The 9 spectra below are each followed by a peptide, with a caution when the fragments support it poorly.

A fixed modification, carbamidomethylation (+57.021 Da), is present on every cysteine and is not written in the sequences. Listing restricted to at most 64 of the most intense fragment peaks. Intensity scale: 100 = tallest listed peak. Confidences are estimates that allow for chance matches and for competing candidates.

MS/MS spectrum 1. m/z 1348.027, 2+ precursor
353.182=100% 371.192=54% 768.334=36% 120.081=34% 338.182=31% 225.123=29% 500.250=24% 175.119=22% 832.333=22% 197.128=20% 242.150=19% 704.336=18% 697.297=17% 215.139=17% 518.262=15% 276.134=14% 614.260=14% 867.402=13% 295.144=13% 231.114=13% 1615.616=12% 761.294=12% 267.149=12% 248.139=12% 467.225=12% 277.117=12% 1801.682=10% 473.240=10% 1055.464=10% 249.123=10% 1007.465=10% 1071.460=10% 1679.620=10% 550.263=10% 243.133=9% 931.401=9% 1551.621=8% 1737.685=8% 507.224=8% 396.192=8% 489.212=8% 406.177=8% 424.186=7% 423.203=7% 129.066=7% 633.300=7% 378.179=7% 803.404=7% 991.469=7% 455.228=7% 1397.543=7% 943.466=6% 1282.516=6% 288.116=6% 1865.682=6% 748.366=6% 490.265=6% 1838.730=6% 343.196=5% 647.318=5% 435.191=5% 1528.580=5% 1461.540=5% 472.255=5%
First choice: ELQFFTGESM[+15.9949]DCDGMVAMM[+31.9898]EYR
Conf.: 20%
Runners-up: ELQFFTGESM[+15.9949]DCDGMVAM[+31.9898]MEYR 15%; ELQFFTGESMDCDGM[+15.9949]VAM[+31.9898]MEYR 5%
Neutral mass: 2694.039 Da
Marked peaks under the best match:
| m/z | ion |
|---|---|
| 120.081 | imm(F) |
| 175.119 | y1 |
| 215.139 | a2 |
| 225.123 | b2-H2O |
| 231.114 | int. MV |
| 242.150 | int. LQ |
| 243.133 | b2 |
| 248.139 | int. QF-CO |
| 249.123 | int. FT |
| 267.149 | int. FF-CO |
| 276.134 | int. QF |
| 295.144 | int. FF |
| 338.182 | y2 |
| 343.196 | a3 |
| 353.182 | b3-H2O |
| 371.192 | b3 |
| 378.179 | int. FFT-H2O |
| 396.192 | int. FFT |
| 423.203 | int. QFF |
| 467.225 | y3 |
| 490.265 | a4 |
| 500.250 | b4-H2O |
| 518.262 | b4 |
| 647.318 | b5-H2O |
| 748.366 | b6-H2O |
| 761.294 | y5 |
| 832.333 | y6 |
| 931.401 | y7 |
| 1615.616 | b14-H2O |
| 1679.620 | y14-CH4SO |
| 1865.682 | y16-CH4SO |

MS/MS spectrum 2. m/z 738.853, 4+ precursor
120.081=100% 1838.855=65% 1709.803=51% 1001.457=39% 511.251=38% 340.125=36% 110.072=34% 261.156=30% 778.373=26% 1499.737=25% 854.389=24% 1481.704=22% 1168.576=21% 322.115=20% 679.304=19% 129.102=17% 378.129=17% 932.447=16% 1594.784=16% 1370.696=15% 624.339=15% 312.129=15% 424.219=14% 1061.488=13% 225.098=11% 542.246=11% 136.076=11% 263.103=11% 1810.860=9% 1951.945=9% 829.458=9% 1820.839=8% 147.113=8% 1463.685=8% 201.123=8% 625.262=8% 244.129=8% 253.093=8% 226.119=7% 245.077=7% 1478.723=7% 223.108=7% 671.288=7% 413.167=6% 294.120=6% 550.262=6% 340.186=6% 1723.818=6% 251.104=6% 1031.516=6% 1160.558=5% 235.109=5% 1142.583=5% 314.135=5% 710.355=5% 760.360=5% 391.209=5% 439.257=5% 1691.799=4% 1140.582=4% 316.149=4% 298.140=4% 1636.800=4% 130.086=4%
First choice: N[+0.9840]SHPIEVPVGHPSEIDEIFDDISYNK
Conf.: 98%
Share of listed intensity explained: 85% | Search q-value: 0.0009 | Neutral mass: 2951.383 Da
Marked peaks:
| m/z | ion |
|---|---|
| 110.072 | imm(H) |
| 120.081 | imm(F) |
| 129.102 | y1-H2O |
| 130.086 | y1-NH3 |
| 136.076 | imm(Y) |
| 147.113 | y1 |
| 201.123 | int. IS |
| 223.108 | int. SY-CO |
| 225.098 | int. SH |
| 235.109 | int. FD-CO |
| 244.129 | y2-NH3 |
| 245.077 | int. DE |
| 251.104 | int. SY |
| 261.156 | y2 |
| 263.103 | int. FD |
| 298.140 | int. DIS-H2O |
| 312.129 | a3 |
| 314.135 | int. PSE |
| 316.149 | int. DIS |
| 322.115 | b3-H2O |
| 340.125 | b3 |
| 340.186 | int. PIE |
| 378.129 | int. FDD |
| 391.209 | int. PVGH |
| 424.219 | y3 |
| 439.257 | int. PIEV |
| 511.251 | y4 |
| 542.246 | int. PSEID |
| 550.262 | b5 |
| 624.339 | y5 |
| 671.288 | int. PSEIDE |
| 679.304 | b6 |
| 760.360 | b7-H2O |
| 778.373 | b7 |
| 854.389 | y7 |
| 1001.457 | y8 |
| 1031.516 | b10 |
| 1140.582 | a11 |
| 1168.576 | b11 |
| 1463.685 | b14-H2O |
| 1481.704 | b14 |
| 1594.784 | b15 |
| 1691.799 | b16-H2O |
| 1709.803 | b16 |
| 1810.860 | a17 |
| 1820.839 | b17-H2O |
| 1838.855 | b17 |
| 1951.945 | b18 |

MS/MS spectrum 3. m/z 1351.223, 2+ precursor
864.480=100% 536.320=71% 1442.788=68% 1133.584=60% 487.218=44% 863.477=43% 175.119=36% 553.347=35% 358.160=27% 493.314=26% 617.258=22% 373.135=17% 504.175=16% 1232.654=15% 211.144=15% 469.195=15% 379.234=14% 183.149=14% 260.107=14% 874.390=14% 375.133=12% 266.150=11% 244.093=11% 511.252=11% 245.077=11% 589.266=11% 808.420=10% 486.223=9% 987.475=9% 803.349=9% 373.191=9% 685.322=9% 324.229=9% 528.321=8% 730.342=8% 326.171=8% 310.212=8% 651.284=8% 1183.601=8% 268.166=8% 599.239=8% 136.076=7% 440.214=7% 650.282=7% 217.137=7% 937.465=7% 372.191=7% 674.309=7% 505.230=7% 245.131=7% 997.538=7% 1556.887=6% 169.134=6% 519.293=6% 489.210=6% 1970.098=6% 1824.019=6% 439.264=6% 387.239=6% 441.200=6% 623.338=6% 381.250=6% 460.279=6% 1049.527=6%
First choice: IMQDEIFGPILPIVPVENAYEAIK picked at isotope +2
Conf.: 90%
Share of listed intensity explained: 40% | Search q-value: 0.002 | Neutral mass: 2700.431 Da (M+2 peak)
Marked peaks:
| m/z | ion |
|---|---|
| 136.076 | imm(Y) |
| 217.137 | a2 |
| 245.131 | b2 |
| 268.166 | int. GPI |
| 310.212 | int. PIV |
| 324.229 | int. PIL |
| 326.171 | int. PVE |
| 358.160 | int. DEI |
| 373.135 | int. QDE |
| 373.191 | b3 |
| 375.133 | int. MQD |
| 381.250 | int. GPIL |
| 440.214 | int. PVEN |
| 460.279 | y4 |
| 486.223 | int. QDEI |
| 504.175 | int. MQDE |
| 505.230 | int. DEIF |
| 511.252 | int. PVENA |
| 589.266 | a5 |
| 599.239 | b5-H2O |
| 617.258 | b5 |
| 623.338 | y5 |
| 730.342 | b6 |
| 808.420 | y7 |
| 937.465 | y8 |
| 1133.584 | y10 |
| 1232.654 | y11 |
| 1442.788 | y13 |
| 1970.098 | y18 |

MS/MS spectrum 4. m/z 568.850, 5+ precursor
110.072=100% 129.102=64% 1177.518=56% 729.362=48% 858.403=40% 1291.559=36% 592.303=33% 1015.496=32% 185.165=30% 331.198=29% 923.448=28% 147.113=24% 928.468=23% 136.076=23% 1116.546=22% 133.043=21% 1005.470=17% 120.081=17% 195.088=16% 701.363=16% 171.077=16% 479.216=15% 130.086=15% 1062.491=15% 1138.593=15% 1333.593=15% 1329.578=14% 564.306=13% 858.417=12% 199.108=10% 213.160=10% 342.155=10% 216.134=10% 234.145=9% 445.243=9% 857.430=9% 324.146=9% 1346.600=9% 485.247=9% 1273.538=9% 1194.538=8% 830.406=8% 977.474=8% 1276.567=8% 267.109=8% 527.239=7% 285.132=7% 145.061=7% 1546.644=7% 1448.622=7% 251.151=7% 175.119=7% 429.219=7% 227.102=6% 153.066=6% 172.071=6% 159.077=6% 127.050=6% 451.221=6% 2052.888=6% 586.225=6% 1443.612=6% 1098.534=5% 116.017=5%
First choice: HGFHIHEFGDNTN[+0.9840]GCTSAGAHFNPSK
Conf.: 90%
Share of listed intensity explained: 76% | Neutral mass: 2839.214 Da
Marked peaks:
| m/z | ion |
|---|---|
| 110.072 | imm(H) |
| 120.081 | imm(F) |
| 129.102 | y1-H2O |
| 130.086 | y1-NH3 |
| 133.043 | imm(C(cam)) |
| 147.113 | y1 |
| 159.077 | int. SA |
| 195.088 | b2 |
| 216.134 | y2-H2O |
| 234.145 | y2 |
| 251.151 | int. HI |
| 267.109 | int. HE |
| 324.146 | b3-H2O |
| 331.198 | y3 |
| 342.155 | b3 |
| 429.219 | y8^2 |
| 445.243 | y4 |
| 451.221 | a4 |
| 479.216 | b4 |
| 564.306 | a5 |
| 592.303 | b5 |
| 701.363 | a6 |
| 729.362 | b6 |
| 830.406 | a7 |
| 857.430 | y8 |
| 858.403 | b7 |
| 928.468 | y9 |
| 977.474 | a8 |
| 1005.470 | b8 |
| 1015.496 | y10 |
| 1062.491 | b9 |
| 1098.534 | y11-H2O |
| 1116.546 | y11 |
| 1177.518 | b10 |
| 1273.538 | b11-H2O |
| 1276.567 | y12 |
| 1291.559 | b11 |
| 1333.593 | y13 |
| 1448.622 | y14 |
| 1546.644 | b14-H2O |

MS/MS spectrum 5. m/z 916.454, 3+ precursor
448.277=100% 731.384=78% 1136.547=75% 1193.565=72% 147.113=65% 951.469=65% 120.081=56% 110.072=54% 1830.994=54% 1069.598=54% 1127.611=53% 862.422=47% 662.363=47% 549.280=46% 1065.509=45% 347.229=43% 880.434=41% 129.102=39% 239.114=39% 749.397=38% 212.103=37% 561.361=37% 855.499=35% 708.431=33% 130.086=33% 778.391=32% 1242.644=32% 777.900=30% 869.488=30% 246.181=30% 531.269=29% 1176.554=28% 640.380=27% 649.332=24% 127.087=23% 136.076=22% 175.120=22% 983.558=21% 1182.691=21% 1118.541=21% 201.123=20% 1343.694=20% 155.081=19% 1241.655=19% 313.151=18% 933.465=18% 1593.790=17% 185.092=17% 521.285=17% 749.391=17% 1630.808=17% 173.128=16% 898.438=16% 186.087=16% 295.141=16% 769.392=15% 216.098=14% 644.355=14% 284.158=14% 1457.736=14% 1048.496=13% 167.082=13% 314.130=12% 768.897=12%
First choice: HTGPGVLSMANAGPNTN[+0.9840]GSQFFITTVK
Conf.: 95%
Share of listed intensity explained: 79% | Neutral mass: 2746.340 Da
Marked peaks:
| m/z | ion |
|---|---|
| 110.072 | imm(H) |
| 120.081 | imm(F) |
| 127.087 | int. GP-CO |
| 129.102 | y1-H2O |
| 130.086 | y1-NH3 |
| 147.113 | y1 |
| 155.081 | int. GP |
| 173.128 | int. LS-CO |
| 186.087 | int. AN |
| 201.123 | int. LS |
| 212.103 | int. PN |
| 216.098 | int. NT |
| 239.114 | b2 |
| 246.181 | y2 |
| 295.141 | int. PNT-H2O |
| 313.151 | int. PNT |
| 347.229 | y3 |
| 448.277 | y4 |
| 521.285 | a6 |
| 531.269 | b6-H2O |
| 549.280 | b6 |
| 561.361 | y5 |
| 644.355 | b7-H2O |
| 662.363 | b7 |
| 708.431 | y6 |
| 731.384 | b8-H2O |
| 749.391 | b8 |
| 768.897 | y14-H2O^2 |
| 769.392 | y14-H2O^2 iso1 |
| 777.900 | y14^2 |
| 855.499 | y7 |
| 862.422 | b9-H2O |
| 880.434 | b9 |
| 933.465 | b10-H2O |
| 951.469 | b10 |
| 983.558 | y8 |
| 1048.496 | b11-NH3 |
| 1065.509 | b11 |
| 1118.541 | b12-H2O |
| 1127.611 | y10 |
| 1136.547 | b12 |
| 1176.554 | b13-NH3 |
| 1193.565 | b13 |
| 1242.644 | y11 |
| 1343.694 | y12 |
| 1457.736 | y13 |
| 1593.790 | y15-H2O |

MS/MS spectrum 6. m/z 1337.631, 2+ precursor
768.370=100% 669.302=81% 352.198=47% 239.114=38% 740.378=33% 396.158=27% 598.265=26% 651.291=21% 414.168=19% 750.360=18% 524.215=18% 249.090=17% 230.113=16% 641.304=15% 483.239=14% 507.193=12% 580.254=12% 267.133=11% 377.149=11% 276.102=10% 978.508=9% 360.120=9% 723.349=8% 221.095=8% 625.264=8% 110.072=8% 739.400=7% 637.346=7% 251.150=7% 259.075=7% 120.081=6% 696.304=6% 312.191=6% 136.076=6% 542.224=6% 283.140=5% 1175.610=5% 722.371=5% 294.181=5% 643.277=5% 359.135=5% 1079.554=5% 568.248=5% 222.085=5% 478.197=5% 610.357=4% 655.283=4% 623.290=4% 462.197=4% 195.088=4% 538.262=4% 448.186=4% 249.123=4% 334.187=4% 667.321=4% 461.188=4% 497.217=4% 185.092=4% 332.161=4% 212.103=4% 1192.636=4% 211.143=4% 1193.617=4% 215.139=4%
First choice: THLMDAVPLTLGQEFSGYATQM[+15.9949]TF
Conf.: 99%
Share of listed intensity explained: 86% | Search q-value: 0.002 | Neutral mass: 2673.247 Da | Termini: one end was not made by the enzyme
Marked peaks:
| m/z | ion |
|---|---|
| 110.072 | imm(H) |
| 120.081 | imm(F) |
| 136.076 | imm(Y) |
| 211.143 | int. PL |
| 212.103 | int. TQ-H2O |
| 215.139 | int. LT |
| 221.095 | int. M[+15.9949]T-CO |
| 230.113 | int. TQ |
| 239.114 | b2 |
| 249.090 | int. M[+15.9949]T |
| 249.123 | y2-H2O |
| 251.150 | int. HL |
| 267.133 | y2 |
| 276.102 | int. QM[+15.9949] |
| 294.181 | int. PLT-H2O |
| 312.191 | int. PLT |
| 334.187 | b3-H2O |
| 352.198 | b3 |
| 359.135 | int. TQM[+15.9949]-H2O |
| 377.149 | int. TQM[+15.9949] |
| 396.158 | y3-H2O |
| 414.168 | y3 |
| 448.186 | int. ATQM[+15.9949] |
| 462.197 | int. GQEF |
| 478.197 | int. TQM[+15.9949]T |
| 483.239 | b4 |
| 497.217 | int. HLMD |
| 524.215 | y4-H2O |
| 542.224 | y4 |
| 580.254 | b5-H2O |
| 598.265 | b5 |
| 610.357 | int. PLTLGQ |
| 625.264 | y5-H2O |
| 641.304 | a6 |
| 643.277 | y5 |
| 651.291 | b6-H2O |
| 669.302 | b6 |
| 696.304 | y6-H2O |
| 740.378 | a7 |
| 750.360 | b7-H2O |
| 768.370 | b7 |
| 978.508 | b9 |
| 1079.554 | b10 |
| 1192.636 | b11 |

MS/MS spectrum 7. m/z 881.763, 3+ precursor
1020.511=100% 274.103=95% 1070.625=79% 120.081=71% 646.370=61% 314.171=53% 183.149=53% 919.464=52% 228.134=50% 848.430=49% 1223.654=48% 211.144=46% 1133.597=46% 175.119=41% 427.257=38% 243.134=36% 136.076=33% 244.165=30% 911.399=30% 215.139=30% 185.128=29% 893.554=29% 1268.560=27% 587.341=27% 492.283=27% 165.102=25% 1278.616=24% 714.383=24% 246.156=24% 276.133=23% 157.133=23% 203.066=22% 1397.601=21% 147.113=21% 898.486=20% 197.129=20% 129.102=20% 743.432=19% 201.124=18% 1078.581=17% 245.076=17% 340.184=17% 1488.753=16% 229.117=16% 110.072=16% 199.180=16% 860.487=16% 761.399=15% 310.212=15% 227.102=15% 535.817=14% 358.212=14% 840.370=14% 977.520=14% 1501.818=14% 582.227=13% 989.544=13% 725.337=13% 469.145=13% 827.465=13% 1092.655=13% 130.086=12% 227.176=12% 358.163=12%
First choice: IEN[+0.9840]HQGM[+15.9949]VNLDEIITASDGIMVAR
Conf.: 85%
Runners-up: IENHQGM[+15.9949]VN[+0.9840]LDEIITASDGIMVAR 10%
Share of listed intensity explained: 34% | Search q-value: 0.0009 | Organism: Spodoptera frugiperda | Neutral mass: 2642.267 Da
Marked peaks under the best match:
| m/z | ion |
|---|---|
| 110.072 | imm(H) |
| 175.119 | y1 |
| 215.139 | a2 |
| 243.134 | b2 |
| 246.156 | y2 |
| 274.103 | int. ASD |
| 358.163 | b3 |
| 646.370 | y6 |
| 761.399 | y7 |
| 848.430 | y8 |
| 919.464 | y9 |
| 1020.511 | y10 |
| 1133.597 | y11 |
| 1268.560 | b11 |
| 1397.601 | b12 |

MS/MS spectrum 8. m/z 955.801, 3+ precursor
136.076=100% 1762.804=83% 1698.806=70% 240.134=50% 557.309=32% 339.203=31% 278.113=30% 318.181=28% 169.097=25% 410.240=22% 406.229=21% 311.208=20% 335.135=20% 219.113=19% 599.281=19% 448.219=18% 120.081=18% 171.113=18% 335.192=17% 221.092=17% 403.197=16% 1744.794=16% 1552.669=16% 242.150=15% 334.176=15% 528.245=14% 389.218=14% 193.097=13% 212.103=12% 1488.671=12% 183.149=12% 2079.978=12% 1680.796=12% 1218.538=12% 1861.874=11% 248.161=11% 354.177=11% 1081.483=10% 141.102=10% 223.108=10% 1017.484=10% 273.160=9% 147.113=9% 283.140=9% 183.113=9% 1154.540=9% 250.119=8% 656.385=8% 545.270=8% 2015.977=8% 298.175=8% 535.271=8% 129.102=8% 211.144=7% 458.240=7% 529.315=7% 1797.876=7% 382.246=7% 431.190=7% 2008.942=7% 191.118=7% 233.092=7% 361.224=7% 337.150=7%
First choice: IGYNPAAVAFVPISGW[+3.9949]HGDNM[+15.9949]LEASTK
Conf.: 85%
Share of listed intensity explained: 88% | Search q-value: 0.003 | Neutral mass: 2864.381 Da
Marked peaks:
| m/z | ion |
|---|---|
| 120.081 | imm(F) |
| 129.102 | y1-H2O |
| 136.076 | imm(Y) |
| 141.102 | int. PA-CO |
| 147.113 | y1 |
| 169.097 | int. PA |
| 171.113 | b2 |
| 183.149 | int. PI-CO |
| 191.118 | int. AF-CO |
| 193.097 | int. GY-CO |
| 211.144 | int. PI |
| 212.103 | int. NP |
| 219.113 | int. AF |
| 221.092 | int. GY |
| 240.134 | int. PAA |
| 242.150 | int. AAV |
| 248.161 | y2 |
| 250.119 | int. YN-CO |
| 278.113 | int. YN |
| 283.140 | int. NPA |
| 298.175 | int. PIS |
| 318.181 | int. VAF |
| 334.176 | b3 |
| 335.135 | int. GYN |
| 335.192 | y3 |
| 339.203 | int. PAAV |
| 354.177 | int. NPAA |
| 389.218 | int. AVAF |
| 406.229 | y4 |
| 410.240 | int. PAAVA |
| 431.190 | b4-NH3 |
| 448.219 | b4 |
| 528.245 | b5-NH3 |
| 535.271 | y5 |
| 545.270 | b5 |
| 557.309 | int. PAAVAF |
| 599.281 | b6-NH3 |
| 1017.484 | y10-CH4SO |
| 1081.483 | y10 |
| 1154.540 | y11-CH4SO |
| 1218.538 | y11 |
| 1488.671 | y14-CH4SO |
| 1552.669 | y14 |
| 1698.806 | y16-CH4SO |
| 1744.794 | y16-H2O |
| 1762.804 | y16 |
| 1797.876 | y17-CH4SO |
| 1861.874 | y17 |
| 2008.942 | y18 |
| 2015.977 | y19-CH4SO |
| 2079.978 | y19 |

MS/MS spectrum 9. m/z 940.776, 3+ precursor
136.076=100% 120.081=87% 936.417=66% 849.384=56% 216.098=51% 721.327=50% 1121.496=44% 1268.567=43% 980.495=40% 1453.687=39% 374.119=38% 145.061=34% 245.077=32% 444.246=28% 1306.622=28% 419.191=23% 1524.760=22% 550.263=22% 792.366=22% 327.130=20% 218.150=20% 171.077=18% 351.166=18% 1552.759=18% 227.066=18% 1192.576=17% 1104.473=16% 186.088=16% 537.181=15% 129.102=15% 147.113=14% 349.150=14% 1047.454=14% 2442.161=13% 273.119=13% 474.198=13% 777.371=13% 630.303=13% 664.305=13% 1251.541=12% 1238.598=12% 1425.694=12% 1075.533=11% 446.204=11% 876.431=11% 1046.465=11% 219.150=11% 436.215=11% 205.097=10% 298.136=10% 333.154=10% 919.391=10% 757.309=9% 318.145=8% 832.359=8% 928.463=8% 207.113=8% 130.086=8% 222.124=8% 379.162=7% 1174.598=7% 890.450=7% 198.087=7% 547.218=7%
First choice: SGAYGQLFRPDNFVFGQSGAGNNW[+31.9898]AK
Conf.: 90%
Share of listed intensity explained: 78% | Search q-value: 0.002 | Neutral mass: 2819.306 Da
Marked peaks:
| m/z | ion |
|---|---|
| 120.081 | imm(F) |
| 129.102 | y1-H2O |
| 130.086 | y1-NH3 |
| 136.076 | imm(Y) |
| 145.061 | b2 |
| 147.113 | y1 |
| 186.088 | int. GQ |
| 198.087 | b3-H2O |
| 205.097 | int. FG |
| 216.098 | b3 |
| 218.150 | y2 |
| 273.119 | int. GQS |
| 327.130 | int. PDN |
| 333.154 | int. FGQ |
| 349.150 | int. YGQ |
| 351.166 | a4 |
| 379.162 | b4 |
| 419.191 | y3-NH3 |
| 436.215 | y3 |
| 474.198 | int. PDNF |
| 547.218 | b6-NH3 |
| 550.263 | y4 |
| 664.305 | y5 |
| 721.327 | y6 |
| 792.366 | y7 |
| 832.359 | y8-NH3 |
| 849.384 | y8 |
| 919.391 | y9-NH3 |
| 936.417 | y9 |
| 980.495 | b9 |
| 1046.465 | y10-H2O |
| 1047.454 | y10-NH3 |
| 1104.473 | y11-NH3 |
| 1121.496 | y11 |
| 1192.576 | b11 |
| 1251.541 | y12-NH3 |
| 1268.567 | y12 |
| 1306.622 | b12 |
| 1425.694 | a13 |
| 1453.687 | b13 |
| 1524.760 | a14 |
| 1552.759 | b14 |
| 2442.161 | y22 |

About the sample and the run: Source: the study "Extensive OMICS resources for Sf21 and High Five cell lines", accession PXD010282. Species in the dataset: Spodoptera frugiperda and Trichoplusia ni. Enzyme used for proteolysis: trypsin. Note that fragments of known charge are reported as if singly charged.